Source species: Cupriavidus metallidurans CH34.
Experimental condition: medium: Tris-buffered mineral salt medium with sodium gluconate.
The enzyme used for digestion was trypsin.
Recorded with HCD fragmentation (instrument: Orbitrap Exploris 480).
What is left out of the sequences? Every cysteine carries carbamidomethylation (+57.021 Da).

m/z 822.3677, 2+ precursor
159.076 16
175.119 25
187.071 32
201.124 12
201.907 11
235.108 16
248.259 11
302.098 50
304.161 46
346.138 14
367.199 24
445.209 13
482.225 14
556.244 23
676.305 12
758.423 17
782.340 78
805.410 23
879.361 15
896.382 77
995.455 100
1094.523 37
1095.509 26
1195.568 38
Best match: GEDFTVVNPEHDER [near certain, 99%]
Molecular formula: C69H102N20O27 | Error: -0.9 ppm | Matched intensity: 75% | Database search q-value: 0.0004 | Organism: Cupriavidus metallidurans | Measured neutral mass: 1642.721 Da | Specificity: one end was not made by the enzyme | Order not fixed by the main ion series: G1-E2, P9-E10, H11-D12
Explained peaks: 995.455 = y8, 782.340 = y6, 896.382 = y7, 302.098 = b3, 304.161 = y2, 1195.568 = y10, 1094.523 = y9, 187.071 = b2, 175.119 = y1, 556.244 = y4, 159.076 = a2, 879.361 = y7-NH3, 201.124 = internal TV